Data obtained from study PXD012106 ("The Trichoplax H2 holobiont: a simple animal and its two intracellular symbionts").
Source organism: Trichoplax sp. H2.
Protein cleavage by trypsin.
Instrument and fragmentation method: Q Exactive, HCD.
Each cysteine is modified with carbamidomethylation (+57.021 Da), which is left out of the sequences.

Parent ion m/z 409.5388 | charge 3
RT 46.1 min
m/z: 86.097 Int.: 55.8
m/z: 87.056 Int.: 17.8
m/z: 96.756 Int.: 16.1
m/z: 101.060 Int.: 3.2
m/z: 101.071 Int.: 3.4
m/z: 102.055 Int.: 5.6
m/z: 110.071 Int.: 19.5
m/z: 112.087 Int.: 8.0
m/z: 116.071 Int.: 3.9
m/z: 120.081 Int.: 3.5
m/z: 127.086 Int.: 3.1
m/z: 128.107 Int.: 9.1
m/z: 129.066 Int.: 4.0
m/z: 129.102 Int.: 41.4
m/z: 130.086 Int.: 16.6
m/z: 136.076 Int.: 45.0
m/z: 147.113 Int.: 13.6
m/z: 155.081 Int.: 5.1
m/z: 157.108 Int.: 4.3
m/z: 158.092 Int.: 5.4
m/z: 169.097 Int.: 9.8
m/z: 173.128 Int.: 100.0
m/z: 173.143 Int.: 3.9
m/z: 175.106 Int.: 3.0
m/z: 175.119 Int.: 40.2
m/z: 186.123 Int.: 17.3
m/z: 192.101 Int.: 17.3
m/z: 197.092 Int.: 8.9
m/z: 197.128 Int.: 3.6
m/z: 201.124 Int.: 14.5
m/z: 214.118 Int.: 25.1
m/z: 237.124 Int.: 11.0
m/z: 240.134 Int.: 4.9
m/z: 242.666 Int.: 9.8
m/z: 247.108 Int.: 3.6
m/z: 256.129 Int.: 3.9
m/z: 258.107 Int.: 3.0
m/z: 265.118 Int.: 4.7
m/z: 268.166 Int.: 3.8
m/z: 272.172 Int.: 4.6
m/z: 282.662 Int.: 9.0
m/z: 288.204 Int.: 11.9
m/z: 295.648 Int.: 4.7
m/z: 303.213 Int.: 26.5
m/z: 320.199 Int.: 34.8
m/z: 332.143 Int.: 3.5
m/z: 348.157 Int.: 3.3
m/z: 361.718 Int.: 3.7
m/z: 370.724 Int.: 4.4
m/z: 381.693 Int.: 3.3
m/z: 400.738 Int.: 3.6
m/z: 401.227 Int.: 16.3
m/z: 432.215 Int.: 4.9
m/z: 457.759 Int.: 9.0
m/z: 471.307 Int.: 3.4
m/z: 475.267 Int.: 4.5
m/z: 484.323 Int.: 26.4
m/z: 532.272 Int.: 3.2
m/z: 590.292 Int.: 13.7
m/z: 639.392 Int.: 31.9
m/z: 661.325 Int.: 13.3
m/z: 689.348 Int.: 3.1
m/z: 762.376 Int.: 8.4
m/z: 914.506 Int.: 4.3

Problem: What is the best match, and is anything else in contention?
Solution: SIYTTAN(+0.98)GDKR
How sure: 0.99

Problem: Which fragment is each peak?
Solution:
- y1, 175.119
- y2, 303.213
- y4, 475.267
- y5, 590.292
- y5^2, 295.648
- y6, 661.325
- y7, 762.376
- y7^2, 381.693
- y8^2, 432.215
- b2, 201.124
- y1-H2O, 157.108
- y1-NH3, 158.092
- a2, 173.128
- int YT-CO, 237.124
- int YT-H2O, 247.108
- int YT, 265.118
- imm L/I, 86.097
- imm R-NH3, 112.087
- imm Y, 136.076

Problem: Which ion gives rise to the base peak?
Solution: The peak at m/z 173.128 comes from a2, that is, the first 2 residues (SI), charge 1+, minus CO.

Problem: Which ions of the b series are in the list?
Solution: b2.

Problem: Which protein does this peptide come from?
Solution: Aminopeptidase (TRIADDRAFT_18529, B3RHX7, Trichoplax adhaerens), residues 227 to 237.